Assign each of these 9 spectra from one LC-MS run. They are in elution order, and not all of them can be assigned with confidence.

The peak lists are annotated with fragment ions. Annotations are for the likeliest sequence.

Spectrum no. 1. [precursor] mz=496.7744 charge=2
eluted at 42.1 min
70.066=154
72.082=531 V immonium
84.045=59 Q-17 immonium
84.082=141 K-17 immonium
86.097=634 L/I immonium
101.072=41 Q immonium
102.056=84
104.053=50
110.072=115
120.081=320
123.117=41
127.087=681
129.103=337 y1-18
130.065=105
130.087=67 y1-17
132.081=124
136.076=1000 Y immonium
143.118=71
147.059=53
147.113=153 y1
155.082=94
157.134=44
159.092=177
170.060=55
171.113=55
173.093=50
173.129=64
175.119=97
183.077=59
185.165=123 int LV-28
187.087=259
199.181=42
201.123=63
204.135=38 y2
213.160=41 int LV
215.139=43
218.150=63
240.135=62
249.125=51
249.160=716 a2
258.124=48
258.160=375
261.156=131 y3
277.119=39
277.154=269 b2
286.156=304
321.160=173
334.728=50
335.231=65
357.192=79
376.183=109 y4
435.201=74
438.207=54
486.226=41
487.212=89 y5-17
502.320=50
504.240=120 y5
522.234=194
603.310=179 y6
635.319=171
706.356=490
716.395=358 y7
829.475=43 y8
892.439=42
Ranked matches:
#1 YLLVQN(deam)GGK - firm
Modifications: deamidation on N6; Residues whose order the peaks leave open: none

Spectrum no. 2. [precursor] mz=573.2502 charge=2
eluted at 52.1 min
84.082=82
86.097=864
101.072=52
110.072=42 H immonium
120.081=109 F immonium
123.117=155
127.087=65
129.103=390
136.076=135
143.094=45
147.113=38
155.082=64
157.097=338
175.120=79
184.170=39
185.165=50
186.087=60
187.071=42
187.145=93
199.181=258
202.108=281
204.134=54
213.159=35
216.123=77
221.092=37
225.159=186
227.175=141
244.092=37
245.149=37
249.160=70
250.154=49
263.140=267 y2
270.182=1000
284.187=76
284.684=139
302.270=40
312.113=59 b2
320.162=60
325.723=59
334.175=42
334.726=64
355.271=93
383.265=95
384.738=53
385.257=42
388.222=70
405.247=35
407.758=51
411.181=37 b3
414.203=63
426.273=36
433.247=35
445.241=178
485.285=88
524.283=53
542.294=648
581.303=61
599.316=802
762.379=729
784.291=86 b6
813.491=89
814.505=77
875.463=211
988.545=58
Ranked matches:
#1 C(pam)HVEEDVPF - speculative

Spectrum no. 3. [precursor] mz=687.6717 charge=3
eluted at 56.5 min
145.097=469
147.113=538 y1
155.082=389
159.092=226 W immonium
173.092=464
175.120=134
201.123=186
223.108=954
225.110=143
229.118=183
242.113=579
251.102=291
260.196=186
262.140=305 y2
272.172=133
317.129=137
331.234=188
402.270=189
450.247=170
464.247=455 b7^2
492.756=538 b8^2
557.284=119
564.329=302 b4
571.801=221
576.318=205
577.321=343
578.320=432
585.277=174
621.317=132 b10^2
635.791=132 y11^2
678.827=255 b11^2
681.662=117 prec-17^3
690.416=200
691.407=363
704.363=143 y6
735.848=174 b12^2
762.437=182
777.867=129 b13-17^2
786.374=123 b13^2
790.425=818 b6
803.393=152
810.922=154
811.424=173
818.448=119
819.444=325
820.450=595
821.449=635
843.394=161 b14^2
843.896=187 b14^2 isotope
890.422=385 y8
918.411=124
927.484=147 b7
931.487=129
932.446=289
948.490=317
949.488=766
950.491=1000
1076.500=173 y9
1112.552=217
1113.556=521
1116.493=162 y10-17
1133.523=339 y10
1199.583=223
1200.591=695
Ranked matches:
#1 IRFFPEHGWADNTNLDK at M+1 - firm
Modifications: none; Residues whose order the peaks leave open: I1-F4, P5-E6

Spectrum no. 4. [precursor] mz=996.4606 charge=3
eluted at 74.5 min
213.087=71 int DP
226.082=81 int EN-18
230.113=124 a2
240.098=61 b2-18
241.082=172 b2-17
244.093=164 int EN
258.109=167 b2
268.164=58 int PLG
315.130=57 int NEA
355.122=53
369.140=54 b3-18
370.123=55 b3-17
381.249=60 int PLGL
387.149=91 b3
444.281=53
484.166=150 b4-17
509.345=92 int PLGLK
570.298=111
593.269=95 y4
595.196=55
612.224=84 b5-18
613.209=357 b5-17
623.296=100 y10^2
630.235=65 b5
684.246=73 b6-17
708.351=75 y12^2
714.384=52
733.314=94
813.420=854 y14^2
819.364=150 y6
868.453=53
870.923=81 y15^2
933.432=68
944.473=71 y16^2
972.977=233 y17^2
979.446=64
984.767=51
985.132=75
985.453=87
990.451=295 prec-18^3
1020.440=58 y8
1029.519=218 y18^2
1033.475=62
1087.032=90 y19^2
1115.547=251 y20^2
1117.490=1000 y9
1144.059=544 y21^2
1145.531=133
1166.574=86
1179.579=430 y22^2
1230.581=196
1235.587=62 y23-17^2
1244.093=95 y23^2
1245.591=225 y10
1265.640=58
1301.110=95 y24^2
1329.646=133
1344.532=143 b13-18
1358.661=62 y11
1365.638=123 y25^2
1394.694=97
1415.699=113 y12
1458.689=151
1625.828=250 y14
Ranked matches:
#1 QEENEAGGDLGFDPLGLKPSNPESW(ox)ER - fair

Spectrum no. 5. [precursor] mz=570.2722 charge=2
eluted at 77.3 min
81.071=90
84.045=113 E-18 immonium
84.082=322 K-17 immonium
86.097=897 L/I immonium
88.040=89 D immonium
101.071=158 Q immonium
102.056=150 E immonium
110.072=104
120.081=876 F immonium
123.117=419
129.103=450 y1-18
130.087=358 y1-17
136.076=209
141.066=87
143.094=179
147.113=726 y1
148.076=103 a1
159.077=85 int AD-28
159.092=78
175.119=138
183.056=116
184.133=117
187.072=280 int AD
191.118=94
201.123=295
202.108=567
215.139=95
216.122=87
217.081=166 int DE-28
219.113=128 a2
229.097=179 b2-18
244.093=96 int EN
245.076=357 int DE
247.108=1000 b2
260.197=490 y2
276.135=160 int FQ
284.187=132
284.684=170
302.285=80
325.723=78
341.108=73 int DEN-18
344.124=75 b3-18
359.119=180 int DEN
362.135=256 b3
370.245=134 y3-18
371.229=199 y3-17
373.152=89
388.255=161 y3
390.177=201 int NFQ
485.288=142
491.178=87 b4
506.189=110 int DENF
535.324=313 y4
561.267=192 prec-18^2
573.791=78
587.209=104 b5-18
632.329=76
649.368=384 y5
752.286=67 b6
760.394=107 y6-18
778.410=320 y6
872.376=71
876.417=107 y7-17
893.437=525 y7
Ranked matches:
#1 (fo)-FADENFQLK - good
Modifications: formylation on the N-terminus; Residues whose order the peaks leave open: F1-A2

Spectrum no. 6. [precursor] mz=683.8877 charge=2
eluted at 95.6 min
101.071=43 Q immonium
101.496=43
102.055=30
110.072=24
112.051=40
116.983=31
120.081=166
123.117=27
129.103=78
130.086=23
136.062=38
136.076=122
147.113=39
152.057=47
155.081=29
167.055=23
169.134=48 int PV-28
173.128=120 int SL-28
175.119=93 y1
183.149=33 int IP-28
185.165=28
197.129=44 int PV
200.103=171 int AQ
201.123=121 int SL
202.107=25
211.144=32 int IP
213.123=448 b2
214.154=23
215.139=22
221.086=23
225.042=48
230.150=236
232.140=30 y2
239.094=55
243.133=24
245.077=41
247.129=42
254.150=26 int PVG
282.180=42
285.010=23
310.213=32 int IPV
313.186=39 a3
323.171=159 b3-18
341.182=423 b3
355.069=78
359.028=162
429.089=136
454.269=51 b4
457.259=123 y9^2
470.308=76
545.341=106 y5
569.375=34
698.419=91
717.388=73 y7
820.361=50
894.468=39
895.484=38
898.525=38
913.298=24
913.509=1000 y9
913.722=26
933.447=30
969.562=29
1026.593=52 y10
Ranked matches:
#1 (fo)-IAQIPVGDSLLGR - good
Modifications: formylation on the N-terminus; Residues whose order the peaks leave open: I1-A2, P5-V6, G7-D8, S9-L11

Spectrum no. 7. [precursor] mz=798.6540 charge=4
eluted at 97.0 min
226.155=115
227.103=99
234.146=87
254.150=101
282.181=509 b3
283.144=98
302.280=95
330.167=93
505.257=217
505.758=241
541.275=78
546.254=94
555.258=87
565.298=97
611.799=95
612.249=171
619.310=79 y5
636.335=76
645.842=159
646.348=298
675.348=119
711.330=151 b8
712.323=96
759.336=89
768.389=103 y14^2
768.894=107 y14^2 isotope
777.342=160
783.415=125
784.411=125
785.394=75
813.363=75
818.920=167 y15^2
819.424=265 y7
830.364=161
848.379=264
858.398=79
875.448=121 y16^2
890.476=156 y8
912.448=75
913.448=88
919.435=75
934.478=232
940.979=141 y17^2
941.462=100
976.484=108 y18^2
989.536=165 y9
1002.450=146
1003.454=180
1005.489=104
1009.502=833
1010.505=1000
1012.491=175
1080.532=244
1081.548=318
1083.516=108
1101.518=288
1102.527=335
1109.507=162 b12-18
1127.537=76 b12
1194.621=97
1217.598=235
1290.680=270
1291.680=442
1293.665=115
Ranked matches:
#1 PAIGEAGDIDTSLAMLTFENGVVATVDNSRK - good
Modifications: none; Cleavage: one end was not made by the enzyme; Residues whose order the peaks leave open: P1-I3, G4-D8, I9-S12, F18-V22, T25-V26, D27-K31

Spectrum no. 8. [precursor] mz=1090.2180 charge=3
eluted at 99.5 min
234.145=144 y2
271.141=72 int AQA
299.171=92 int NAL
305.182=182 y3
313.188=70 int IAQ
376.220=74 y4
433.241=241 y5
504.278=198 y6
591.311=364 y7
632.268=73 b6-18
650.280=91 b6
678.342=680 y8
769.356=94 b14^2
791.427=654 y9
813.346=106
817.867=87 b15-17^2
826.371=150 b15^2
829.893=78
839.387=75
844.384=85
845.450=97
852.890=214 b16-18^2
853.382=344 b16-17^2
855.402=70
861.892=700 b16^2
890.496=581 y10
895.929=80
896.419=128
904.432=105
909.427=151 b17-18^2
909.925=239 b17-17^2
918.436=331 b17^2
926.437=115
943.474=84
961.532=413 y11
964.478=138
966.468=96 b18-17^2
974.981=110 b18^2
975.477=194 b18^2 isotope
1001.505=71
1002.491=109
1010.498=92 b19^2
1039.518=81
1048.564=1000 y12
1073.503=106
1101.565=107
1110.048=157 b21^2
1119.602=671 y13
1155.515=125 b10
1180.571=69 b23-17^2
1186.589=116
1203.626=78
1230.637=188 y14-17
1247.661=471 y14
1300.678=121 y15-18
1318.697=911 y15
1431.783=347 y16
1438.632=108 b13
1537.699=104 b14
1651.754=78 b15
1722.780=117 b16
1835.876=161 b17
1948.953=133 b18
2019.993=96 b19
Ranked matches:
#1 SSNTM(ox)LFSDRPADVNALIAQASAVLSSAGAASK at M+2 - firm
Modifications: oxidation on M5; Residues whose order the peaks leave open: S1-L6, F7-R10, P11-D13, S32-K33

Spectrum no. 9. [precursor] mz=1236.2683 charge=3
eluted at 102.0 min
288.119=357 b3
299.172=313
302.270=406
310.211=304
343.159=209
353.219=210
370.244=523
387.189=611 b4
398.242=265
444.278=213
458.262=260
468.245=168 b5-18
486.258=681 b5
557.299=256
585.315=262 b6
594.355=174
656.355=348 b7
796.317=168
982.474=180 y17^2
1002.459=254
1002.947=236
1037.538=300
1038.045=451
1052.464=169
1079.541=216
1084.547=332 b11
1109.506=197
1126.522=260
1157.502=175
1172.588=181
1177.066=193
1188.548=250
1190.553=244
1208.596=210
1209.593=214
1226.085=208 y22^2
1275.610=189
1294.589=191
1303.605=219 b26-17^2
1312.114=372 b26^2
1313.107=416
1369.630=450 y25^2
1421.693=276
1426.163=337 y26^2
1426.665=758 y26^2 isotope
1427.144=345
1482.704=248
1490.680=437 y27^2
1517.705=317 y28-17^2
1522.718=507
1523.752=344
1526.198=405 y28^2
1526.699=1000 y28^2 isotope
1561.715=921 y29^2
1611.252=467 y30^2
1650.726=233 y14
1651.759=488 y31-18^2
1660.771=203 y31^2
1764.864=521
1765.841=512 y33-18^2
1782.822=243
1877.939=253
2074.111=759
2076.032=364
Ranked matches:
#1 TGEVVVAAELDGDVTSAELTVNHAEDSAVLE(me)VC(cam)HR - speculative

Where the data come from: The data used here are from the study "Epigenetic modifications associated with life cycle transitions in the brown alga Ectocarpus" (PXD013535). Organism(s): Ectocarpus siliculosus. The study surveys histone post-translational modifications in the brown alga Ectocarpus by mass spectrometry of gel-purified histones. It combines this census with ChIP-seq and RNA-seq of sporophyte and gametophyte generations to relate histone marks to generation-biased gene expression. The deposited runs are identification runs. Experimental condition: strain: Ec32; material: histones from isolated nuclei; extract: acid-extracted histones, SDS-PAGE gel band, protease digest. Cleavage enzyme: trypsin. Mass spectrometer: Q Exactive HF-X. Fragmentation method: HCD.